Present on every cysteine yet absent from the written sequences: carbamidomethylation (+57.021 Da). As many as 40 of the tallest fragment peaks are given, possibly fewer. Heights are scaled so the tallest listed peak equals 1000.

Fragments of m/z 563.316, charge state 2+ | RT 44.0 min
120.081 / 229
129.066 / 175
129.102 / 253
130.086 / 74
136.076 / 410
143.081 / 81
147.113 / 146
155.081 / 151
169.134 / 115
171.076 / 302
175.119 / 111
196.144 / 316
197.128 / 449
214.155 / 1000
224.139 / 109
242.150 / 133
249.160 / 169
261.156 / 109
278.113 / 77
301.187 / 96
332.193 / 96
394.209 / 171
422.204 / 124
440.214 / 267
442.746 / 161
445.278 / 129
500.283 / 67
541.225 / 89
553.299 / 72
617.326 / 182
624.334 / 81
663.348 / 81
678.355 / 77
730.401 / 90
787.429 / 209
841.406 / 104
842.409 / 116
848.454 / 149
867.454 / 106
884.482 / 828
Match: QIPGLGDIANK - 0.99
Theoretical neutral mass: 1124.6190 Da
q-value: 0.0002
Observed mass: 1124.617 Da
Residues the ladder does not order: Q1-I2, G4-L5, G6-D7
Peak annotations: y1 = 147.11 | y2 = 261.16 | y3 = 332.19 | y4 = 445.28 | y6 = 617.33 | y8 = 787.43 | y9 = 884.48 | y9++ = 442.75 | b2 = 242.15 | y1-H2O = 129.10 | y1-NH3 = 130.09 | y9-NH3 = 867.45 | b2-H2O = 224.14 | b7-H2O = 663.35 | b9-NH3 = 848.45 | a2 = 214.16 | PG internal = 155.08 | PGLGD internal = 440.21 | PGLGDI internal = 553.30

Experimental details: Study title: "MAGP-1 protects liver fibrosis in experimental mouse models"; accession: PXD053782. The specimen is from Mus musculus. The sample was digested using trypsin. The instrument in this experiment was LTQ Orbitrap Elite; ions were fragmented by HCD.